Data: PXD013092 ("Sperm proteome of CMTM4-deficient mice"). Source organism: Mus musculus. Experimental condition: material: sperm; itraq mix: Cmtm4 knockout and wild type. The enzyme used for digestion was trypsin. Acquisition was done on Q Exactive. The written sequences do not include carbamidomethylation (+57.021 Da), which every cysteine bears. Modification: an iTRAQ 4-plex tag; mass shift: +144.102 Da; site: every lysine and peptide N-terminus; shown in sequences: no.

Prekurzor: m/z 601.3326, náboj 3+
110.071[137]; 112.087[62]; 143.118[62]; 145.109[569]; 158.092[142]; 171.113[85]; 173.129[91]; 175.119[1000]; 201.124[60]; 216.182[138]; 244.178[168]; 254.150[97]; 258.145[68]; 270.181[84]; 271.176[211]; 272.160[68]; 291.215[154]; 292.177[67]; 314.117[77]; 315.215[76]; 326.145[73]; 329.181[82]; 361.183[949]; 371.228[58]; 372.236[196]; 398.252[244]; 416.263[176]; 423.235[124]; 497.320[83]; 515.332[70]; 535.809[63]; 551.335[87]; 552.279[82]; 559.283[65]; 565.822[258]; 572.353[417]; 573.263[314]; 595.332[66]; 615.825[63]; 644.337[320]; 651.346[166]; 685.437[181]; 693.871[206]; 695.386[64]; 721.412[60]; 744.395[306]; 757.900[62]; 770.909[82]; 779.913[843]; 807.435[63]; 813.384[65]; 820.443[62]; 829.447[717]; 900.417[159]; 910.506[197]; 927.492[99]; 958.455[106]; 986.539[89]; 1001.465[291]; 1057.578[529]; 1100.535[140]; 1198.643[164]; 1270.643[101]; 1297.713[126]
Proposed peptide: VATVGLVTSTRPDGER
Conf.: 99%
Other possibilities: none in contention
Calculated monoisotopic mass: 1800.9816 Da
Precursor mass error: -3.1 ppm
Intensity explained: 67%
Backbone bonds with an ion: 9 of 15
Protein: Plexin-B2 (Plxnb2, B2RXS4)
Organism: Mus musculus
Observed mass: 1800.976 Da
Fragment annotation:
y1 175.119
y3 361.183
y5 573.263
y10 2+ 559.283
y11 2+ 615.825
y12 2+ 644.337
y13 2+ 693.871
y14 2+ 744.395
y15 2+ 779.913
b1 244.178
b2 315.215
b3 416.263
b4 515.332
b5 572.353
b6 685.437
b13 2+ 721.412
y1-NH3 158.092
y7-NH3 813.384
y8-NH3 900.417
y9-NH3 1001.465
y10-NH3 1100.535
y12-NH3 1270.643
y15-H2O 2+ 770.909
b3-H2O 398.252
b4-H2O 497.320
a1 216.182
p-H2O 3+ 595.332
int(GL-CO) 143.118
int(GL) 171.113
int(TV-CO) 173.129
int(TV) 201.124
int(ATV-H2O) 254.150
int(TVG) 258.145
int(VGL) 270.181
int(ATV) 272.160
int(ATVG) 329.181
int(TVGL) 371.228
imm. R-NH3 112.087
cleaved tag 145.109